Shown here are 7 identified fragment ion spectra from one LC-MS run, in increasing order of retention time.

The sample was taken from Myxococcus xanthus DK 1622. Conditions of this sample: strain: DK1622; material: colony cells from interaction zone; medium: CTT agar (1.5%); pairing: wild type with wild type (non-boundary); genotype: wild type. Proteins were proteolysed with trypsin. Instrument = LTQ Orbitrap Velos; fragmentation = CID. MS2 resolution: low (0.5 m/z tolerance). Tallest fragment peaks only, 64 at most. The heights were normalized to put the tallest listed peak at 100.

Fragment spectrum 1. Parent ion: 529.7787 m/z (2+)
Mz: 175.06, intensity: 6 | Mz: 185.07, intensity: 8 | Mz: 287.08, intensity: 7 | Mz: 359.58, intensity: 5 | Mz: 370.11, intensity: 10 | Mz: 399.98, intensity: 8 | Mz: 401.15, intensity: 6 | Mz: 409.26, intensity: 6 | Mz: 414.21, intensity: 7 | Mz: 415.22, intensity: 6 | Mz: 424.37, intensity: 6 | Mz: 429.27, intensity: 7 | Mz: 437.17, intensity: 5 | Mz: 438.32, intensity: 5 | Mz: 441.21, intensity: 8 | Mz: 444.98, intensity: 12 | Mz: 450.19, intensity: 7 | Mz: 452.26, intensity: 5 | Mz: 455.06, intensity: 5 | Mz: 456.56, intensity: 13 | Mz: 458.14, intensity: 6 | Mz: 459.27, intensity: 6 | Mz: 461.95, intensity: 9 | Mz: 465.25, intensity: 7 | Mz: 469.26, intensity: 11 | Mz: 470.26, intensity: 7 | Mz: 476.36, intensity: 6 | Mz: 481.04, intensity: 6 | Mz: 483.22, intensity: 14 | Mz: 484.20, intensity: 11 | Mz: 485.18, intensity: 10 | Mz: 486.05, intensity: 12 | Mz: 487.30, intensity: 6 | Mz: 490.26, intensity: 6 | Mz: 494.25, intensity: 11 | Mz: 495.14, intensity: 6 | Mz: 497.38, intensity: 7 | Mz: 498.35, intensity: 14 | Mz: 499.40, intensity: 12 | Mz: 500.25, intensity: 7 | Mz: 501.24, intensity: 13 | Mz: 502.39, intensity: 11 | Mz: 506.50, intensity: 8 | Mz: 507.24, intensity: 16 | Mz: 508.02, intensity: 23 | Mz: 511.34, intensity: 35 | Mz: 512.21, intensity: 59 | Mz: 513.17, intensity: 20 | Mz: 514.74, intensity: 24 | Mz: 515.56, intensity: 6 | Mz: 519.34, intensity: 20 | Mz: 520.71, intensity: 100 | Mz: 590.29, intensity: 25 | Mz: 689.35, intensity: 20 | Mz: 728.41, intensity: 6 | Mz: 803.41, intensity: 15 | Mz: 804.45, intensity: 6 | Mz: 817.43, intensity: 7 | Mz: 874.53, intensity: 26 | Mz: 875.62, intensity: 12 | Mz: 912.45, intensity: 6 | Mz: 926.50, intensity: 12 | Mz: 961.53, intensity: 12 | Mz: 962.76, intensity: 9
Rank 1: VAAQVADSAAR (0.90)
Peak labels:
175.06,y1
370.11,b4
409.26,y8++
444.98,y9++
452.26,b5-NH3
469.26,b5
501.24,y5-H2O
519.34,y5
520.71,prec-H2O++
590.29,y6
689.35,y7
817.43,y8

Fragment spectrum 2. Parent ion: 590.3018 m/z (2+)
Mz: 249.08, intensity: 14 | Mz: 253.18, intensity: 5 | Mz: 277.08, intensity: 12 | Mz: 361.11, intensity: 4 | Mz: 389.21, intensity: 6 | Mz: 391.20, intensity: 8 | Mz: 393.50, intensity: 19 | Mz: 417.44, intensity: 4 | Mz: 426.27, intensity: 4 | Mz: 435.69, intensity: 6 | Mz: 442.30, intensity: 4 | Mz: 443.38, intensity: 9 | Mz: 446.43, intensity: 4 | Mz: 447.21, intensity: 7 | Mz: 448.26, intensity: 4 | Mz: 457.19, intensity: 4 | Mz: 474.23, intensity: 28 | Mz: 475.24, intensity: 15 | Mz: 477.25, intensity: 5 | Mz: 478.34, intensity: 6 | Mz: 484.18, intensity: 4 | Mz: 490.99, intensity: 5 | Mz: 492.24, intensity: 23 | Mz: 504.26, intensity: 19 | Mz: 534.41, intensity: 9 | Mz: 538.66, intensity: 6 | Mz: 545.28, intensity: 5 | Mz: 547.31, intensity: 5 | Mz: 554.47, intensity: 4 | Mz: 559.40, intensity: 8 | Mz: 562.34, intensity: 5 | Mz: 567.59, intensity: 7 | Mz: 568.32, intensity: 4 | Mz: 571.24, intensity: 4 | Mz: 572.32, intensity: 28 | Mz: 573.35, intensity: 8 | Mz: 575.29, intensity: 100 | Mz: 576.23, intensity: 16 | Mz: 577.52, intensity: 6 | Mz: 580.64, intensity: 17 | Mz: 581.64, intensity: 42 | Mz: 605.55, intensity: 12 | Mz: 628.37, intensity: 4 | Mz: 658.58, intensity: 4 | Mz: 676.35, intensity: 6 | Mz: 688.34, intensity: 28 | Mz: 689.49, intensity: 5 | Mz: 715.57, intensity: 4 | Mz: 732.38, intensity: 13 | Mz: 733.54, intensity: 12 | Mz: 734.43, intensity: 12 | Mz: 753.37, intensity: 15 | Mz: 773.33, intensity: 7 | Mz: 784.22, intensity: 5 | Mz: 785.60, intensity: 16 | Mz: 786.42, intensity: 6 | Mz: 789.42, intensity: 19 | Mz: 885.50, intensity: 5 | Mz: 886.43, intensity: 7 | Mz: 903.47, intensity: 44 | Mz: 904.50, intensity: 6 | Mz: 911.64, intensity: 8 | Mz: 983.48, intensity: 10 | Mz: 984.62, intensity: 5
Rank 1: IYNTIADVDR (0.99)
Peak labels:
249.08,a2
277.08,b2
389.21,y3
391.20,b3
443.38,y8-H2O++
474.23,b4-H2O
492.24,b4
504.26,y4
575.29,y5
576.23,y5 iso1
581.64,prec-H2O++
676.35,b6
688.34,y6
689.49,y6 iso1
773.33,b7-H2O
789.42,y7
885.50,y8-H2O
886.43,y8-NH3
903.47,y8
904.50,y8 iso1

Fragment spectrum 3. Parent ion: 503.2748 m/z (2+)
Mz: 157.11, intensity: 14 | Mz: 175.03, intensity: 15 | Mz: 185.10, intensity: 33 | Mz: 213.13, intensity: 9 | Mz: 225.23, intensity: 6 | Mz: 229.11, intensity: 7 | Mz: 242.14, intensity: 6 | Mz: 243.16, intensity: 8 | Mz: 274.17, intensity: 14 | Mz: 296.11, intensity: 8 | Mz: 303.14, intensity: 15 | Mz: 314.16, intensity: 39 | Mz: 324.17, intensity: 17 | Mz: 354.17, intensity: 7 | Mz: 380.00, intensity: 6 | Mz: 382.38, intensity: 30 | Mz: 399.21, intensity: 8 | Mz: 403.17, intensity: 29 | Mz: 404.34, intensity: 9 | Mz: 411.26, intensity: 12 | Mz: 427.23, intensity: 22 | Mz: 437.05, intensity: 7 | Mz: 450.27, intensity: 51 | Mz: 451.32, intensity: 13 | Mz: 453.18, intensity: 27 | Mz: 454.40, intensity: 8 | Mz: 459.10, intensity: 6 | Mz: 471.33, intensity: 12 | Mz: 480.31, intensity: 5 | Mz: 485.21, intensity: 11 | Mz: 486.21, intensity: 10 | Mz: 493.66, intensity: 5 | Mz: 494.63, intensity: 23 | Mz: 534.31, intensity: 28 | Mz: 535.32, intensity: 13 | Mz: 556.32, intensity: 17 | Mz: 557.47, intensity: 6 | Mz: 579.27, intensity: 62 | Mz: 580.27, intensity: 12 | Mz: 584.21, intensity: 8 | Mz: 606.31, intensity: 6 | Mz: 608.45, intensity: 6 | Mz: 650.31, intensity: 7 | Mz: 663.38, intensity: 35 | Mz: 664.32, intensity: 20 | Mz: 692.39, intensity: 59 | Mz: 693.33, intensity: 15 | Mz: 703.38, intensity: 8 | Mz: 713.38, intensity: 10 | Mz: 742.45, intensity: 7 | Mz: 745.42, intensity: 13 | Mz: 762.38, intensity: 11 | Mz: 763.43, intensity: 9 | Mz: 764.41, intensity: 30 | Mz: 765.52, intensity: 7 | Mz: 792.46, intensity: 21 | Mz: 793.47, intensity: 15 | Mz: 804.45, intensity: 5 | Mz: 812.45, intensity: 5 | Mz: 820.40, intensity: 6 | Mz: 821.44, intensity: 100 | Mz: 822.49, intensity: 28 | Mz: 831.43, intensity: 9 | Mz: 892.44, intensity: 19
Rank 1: IAELEFQR (0.99)
Peak labels:
157.11,a2 or y1-H2O
175.03,y1
185.10,b2
296.11,b3-H2O
303.14,y2
314.16,b3
399.21,a4
411.26,y6++
427.23,b4
450.27,y3
451.32,y3 iso1
556.32,b5
557.47,b5 iso1
579.27,y4
580.27,y4 iso1
692.39,y5
693.33,y5 iso1
703.38,b6
804.45,y6-NH3
821.44,y6
822.49,y6 iso1
831.43,b7
892.44,y7

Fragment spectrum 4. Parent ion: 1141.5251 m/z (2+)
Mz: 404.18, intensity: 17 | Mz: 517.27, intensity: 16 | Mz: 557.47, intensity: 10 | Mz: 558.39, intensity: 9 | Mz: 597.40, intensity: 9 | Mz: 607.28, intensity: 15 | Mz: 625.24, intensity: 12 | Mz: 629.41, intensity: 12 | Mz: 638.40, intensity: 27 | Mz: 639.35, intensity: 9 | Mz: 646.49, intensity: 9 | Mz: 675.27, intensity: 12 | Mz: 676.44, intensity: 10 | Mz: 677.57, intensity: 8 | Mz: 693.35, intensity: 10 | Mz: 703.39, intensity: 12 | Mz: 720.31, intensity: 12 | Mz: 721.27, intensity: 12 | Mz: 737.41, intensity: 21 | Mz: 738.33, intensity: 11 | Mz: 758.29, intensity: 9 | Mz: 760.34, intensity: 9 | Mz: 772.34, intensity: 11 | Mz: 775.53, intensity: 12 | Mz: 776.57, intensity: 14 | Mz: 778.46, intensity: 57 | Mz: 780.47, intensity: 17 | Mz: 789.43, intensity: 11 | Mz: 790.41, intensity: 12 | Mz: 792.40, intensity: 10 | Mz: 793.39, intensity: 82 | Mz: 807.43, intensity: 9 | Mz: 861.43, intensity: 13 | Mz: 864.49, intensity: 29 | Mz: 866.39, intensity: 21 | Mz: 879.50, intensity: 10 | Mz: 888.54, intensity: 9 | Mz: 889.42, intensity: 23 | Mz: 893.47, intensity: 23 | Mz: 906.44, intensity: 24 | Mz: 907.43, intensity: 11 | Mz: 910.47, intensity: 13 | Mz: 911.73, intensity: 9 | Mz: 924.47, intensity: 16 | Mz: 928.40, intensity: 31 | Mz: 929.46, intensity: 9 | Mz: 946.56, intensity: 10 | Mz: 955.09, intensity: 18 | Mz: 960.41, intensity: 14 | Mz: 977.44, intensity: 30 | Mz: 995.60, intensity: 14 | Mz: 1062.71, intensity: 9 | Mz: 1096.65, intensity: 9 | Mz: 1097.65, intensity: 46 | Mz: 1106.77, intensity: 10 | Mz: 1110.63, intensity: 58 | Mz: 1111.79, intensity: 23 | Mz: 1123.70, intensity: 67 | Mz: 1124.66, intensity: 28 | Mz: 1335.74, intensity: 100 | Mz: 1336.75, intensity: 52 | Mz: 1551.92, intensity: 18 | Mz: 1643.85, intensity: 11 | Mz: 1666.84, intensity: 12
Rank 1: GTLGTGQDSEPQPFEVSFQTR with an M+1 precursor (0.85); alternatively none of these (0.15)
Peak labels:
404.18,y3
597.40,b7-H2O
638.40,y5
639.35,y5 iso1
737.41,y6
738.33,y6 iso1
776.57,y13++
789.43,a9
866.39,y7
928.40,b10-H2O
946.56,b10
977.44,y17++
995.60,y8-H2O
1110.63,y9
1111.79,y9 iso1
1335.74,y11
1336.75,y11 iso1
1551.92,y13
1643.85,b16
1666.84,y14

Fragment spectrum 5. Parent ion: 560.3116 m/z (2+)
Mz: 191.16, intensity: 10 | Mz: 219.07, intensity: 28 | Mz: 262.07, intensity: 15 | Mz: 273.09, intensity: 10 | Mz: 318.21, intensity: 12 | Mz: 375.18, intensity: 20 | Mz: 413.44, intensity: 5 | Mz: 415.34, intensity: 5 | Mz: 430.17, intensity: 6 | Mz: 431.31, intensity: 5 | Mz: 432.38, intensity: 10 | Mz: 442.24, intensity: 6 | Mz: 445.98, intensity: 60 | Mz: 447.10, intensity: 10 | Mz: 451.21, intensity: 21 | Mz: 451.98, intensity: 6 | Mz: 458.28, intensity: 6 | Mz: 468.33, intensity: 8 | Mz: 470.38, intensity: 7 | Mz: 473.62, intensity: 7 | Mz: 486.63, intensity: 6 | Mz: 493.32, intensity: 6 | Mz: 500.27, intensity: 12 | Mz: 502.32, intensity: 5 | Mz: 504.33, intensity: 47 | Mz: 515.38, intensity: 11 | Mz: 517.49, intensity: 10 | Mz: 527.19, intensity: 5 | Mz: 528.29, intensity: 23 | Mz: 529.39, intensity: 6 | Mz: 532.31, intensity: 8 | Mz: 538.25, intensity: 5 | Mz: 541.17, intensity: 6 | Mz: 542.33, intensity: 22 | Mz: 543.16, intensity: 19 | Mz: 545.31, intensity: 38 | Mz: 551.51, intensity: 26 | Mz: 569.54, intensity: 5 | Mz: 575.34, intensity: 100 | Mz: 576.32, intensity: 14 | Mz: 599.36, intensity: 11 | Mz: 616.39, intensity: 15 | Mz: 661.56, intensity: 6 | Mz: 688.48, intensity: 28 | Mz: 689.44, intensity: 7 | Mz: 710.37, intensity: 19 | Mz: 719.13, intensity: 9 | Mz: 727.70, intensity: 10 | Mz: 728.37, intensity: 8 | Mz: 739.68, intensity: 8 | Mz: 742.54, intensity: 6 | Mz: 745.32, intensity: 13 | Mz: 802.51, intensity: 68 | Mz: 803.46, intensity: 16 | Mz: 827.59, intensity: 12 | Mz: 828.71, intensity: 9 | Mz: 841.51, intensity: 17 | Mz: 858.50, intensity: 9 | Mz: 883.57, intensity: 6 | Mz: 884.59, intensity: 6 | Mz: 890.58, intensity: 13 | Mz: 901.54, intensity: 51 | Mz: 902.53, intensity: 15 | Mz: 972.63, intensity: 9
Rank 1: FAVNLAELSR (0.99)
Peak labels:
191.16,a2
219.07,b2
262.07,y2
318.21,b3
375.18,y3
415.34,b4-NH3
432.38,b4
442.24,y8-H2O++
451.21,y8++
504.33,y4
528.29,b5-NH3
529.39,b5-NH3 iso1
545.31,b5
551.51,prec-H2O++
575.34,y5
576.32,y5 iso1
599.36,b6-NH3
616.39,b6
688.48,y6
689.44,y6 iso1
728.37,b7-NH3
745.32,b7
802.51,y7
803.46,y7 iso1
841.51,b8-NH3
858.50,b8
883.57,y8-H2O
901.54,y8
902.53,y8 iso1
972.63,y9

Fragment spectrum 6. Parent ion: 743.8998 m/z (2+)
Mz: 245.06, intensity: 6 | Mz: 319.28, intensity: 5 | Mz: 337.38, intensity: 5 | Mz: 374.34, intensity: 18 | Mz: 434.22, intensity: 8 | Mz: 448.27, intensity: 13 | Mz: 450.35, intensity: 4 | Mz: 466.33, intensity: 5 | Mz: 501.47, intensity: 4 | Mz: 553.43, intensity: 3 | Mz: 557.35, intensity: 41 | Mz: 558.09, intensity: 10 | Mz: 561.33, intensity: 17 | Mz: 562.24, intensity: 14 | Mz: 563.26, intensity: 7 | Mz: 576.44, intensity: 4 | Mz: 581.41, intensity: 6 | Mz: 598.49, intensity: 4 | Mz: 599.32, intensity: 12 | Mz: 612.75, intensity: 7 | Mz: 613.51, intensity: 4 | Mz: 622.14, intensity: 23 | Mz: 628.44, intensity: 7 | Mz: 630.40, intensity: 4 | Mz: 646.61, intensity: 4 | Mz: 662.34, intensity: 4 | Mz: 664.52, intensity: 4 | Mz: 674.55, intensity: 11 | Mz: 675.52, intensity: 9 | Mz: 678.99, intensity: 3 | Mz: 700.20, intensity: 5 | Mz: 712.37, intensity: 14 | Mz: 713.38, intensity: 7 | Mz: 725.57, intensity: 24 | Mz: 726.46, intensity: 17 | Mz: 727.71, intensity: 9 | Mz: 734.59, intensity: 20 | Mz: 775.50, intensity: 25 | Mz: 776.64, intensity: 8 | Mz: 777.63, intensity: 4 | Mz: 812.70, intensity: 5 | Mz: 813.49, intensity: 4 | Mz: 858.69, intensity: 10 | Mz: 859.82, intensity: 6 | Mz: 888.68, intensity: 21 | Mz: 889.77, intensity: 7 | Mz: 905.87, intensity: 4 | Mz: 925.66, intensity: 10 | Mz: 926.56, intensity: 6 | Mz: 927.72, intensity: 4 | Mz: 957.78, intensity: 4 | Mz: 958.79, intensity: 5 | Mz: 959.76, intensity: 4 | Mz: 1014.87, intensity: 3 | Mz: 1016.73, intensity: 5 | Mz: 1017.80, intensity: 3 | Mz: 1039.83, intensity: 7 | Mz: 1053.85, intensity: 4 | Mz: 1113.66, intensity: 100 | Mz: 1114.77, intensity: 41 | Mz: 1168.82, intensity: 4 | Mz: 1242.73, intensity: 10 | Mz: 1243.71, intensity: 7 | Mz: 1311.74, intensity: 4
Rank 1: LMEPGALTLIESGR (0.99)
Peak labels:
245.06,b2
319.28,y3
374.34,b3
448.27,y4
557.35,y11++
561.33,y5
581.41,b6-H2O
599.32,b6
622.14,y12++
674.55,y6
712.37,b7
713.38,b7 iso1
775.50,y7
776.64,y7 iso1
813.49,b8
888.68,y8
889.77,y8 iso1
926.56,b9
927.72,b9 iso1
1016.73,y10
1017.80,y10 iso1
1113.66,y11
1114.77,y11 iso1
1168.82,b11
1242.73,y12
1243.71,y12 iso1

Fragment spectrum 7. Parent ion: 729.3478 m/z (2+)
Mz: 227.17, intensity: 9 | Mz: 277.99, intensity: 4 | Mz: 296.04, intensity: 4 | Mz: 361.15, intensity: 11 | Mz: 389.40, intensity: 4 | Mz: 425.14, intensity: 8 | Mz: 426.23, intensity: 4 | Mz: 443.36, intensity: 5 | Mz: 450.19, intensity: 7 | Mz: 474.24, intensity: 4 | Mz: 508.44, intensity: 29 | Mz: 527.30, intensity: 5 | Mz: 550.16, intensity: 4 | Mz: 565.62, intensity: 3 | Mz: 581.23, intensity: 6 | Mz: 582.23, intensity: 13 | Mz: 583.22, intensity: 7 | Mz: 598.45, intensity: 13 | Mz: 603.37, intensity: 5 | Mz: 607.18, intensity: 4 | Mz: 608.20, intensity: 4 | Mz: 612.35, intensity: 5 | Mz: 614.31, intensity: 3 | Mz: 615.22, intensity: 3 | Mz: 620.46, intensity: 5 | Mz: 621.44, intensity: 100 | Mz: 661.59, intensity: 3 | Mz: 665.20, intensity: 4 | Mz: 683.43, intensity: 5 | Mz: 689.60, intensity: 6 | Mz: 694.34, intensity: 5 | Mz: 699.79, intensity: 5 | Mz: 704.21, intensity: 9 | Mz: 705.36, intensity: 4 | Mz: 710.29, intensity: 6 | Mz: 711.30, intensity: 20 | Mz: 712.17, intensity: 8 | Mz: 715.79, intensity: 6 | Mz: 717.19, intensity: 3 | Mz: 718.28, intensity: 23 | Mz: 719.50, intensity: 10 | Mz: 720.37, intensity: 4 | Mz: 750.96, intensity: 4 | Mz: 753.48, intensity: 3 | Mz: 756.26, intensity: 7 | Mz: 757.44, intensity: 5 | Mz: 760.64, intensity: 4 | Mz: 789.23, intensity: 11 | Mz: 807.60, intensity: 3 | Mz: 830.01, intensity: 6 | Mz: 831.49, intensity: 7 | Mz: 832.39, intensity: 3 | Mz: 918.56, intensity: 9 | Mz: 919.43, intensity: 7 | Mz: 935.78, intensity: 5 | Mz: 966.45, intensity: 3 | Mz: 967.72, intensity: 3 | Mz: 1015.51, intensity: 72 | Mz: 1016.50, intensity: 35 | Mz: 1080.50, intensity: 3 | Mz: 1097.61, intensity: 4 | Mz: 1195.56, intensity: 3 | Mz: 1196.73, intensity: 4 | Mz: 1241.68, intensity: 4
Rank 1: ESPEPSLDELWR (0.99)
Peak labels:
296.04,b3-H2O
361.15,y2
425.14,b4-H2O
443.36,b4
474.24,y3
508.44,y8++
603.37,y4
621.44,y10++
718.28,y5
831.49,y6
832.39,y6 iso1
918.56,y7
966.45,b9-H2O
1015.51,y8
1016.50,y8 iso1
1097.61,b10
1241.68,y10